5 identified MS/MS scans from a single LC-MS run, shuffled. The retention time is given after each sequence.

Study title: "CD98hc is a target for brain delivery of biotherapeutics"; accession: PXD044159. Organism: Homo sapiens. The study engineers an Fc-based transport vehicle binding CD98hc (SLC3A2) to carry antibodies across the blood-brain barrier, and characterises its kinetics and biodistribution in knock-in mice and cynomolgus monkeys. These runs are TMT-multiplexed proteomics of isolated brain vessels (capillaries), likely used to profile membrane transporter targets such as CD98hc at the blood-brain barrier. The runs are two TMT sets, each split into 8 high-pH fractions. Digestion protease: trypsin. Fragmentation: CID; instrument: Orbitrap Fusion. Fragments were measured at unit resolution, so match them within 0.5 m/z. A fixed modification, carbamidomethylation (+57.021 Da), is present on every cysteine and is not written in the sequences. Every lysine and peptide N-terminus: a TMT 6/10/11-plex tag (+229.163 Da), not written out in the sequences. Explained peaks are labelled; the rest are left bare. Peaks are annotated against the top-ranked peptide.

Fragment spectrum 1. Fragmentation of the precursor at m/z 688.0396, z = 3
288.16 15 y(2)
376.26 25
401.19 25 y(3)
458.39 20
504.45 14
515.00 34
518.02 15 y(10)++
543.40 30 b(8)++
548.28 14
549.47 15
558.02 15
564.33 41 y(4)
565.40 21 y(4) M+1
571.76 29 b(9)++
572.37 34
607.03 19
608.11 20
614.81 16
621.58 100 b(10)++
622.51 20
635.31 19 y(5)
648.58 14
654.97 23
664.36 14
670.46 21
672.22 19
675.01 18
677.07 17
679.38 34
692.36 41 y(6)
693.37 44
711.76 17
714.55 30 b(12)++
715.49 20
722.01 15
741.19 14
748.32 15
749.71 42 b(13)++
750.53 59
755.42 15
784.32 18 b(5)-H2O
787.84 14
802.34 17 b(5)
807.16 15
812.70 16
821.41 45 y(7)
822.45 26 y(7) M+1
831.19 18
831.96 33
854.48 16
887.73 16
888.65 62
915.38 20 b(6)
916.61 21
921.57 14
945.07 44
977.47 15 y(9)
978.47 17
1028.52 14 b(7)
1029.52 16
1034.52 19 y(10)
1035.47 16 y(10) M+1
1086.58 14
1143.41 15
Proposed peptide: EQADELLGGVEGAYILR - secure
Eluted at 151.8 min

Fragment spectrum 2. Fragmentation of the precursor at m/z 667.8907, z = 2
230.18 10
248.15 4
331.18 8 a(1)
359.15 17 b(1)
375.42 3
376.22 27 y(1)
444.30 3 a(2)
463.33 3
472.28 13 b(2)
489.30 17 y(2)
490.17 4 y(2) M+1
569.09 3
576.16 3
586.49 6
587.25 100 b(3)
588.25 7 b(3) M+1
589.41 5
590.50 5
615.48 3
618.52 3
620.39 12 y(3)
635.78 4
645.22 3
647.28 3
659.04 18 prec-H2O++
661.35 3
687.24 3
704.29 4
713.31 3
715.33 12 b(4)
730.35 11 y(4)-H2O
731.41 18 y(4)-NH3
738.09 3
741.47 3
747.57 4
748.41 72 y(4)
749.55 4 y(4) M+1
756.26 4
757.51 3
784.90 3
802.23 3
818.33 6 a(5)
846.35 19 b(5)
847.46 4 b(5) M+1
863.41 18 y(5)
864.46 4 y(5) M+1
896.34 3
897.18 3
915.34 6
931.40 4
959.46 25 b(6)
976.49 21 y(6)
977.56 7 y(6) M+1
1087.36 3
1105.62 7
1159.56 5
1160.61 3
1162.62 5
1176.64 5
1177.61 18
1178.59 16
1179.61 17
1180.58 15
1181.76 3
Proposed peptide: EIDQMIK - secure
Eluted at 82.7 min

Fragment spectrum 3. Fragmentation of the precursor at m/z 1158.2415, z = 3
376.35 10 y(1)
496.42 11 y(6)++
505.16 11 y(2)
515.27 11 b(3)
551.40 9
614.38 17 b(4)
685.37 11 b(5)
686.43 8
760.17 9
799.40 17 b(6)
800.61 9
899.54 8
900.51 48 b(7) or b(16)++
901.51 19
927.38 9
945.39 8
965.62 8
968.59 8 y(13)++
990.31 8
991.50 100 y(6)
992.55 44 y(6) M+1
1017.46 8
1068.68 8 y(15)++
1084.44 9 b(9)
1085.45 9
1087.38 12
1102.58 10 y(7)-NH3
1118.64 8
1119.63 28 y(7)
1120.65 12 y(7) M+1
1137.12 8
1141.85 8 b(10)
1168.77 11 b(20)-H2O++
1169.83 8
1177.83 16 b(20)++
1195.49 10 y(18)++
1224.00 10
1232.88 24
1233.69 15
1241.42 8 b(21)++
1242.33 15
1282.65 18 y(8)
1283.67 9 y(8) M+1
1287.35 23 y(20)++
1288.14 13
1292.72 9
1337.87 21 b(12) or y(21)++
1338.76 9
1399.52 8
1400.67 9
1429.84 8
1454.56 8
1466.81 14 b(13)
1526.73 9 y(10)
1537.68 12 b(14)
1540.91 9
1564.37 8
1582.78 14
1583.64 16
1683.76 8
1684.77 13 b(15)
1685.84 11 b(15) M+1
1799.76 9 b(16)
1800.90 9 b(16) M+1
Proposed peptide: VSVVANTPSGPVEAFDFDEYQPEM(+15.99)LEK - secure
Eluted at 167.6 min

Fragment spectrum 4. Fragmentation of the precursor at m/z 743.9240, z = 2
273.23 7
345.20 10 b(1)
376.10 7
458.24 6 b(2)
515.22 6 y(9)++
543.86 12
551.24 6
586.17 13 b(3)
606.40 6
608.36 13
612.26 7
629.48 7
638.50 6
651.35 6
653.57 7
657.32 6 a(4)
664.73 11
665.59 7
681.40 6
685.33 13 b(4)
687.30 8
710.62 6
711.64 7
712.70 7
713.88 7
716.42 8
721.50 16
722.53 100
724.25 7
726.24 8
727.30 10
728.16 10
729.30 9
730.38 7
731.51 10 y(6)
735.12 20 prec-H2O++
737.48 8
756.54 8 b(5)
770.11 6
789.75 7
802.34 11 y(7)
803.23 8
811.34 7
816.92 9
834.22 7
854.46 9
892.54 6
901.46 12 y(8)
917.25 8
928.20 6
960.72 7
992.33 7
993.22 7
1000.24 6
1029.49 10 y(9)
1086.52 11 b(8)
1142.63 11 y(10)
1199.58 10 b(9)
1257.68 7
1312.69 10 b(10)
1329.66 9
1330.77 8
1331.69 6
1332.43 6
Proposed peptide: DIQVASNEILR - secure
Eluted at 94.2 min

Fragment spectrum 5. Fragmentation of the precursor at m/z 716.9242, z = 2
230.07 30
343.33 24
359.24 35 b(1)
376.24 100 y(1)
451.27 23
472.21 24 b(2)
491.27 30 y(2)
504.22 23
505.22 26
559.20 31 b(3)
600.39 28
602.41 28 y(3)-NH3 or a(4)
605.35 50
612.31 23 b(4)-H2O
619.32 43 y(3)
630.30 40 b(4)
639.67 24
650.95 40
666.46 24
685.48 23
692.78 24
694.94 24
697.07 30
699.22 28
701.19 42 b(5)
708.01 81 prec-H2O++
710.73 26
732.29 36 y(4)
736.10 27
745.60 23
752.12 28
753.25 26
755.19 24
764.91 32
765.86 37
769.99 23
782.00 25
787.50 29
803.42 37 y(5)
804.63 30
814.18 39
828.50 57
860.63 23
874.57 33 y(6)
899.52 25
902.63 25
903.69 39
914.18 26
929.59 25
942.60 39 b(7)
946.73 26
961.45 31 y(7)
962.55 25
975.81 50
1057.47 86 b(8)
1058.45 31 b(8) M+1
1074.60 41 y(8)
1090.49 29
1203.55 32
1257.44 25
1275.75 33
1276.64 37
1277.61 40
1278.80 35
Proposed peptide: ELSAALQDK - secure
Eluted at 77.2 min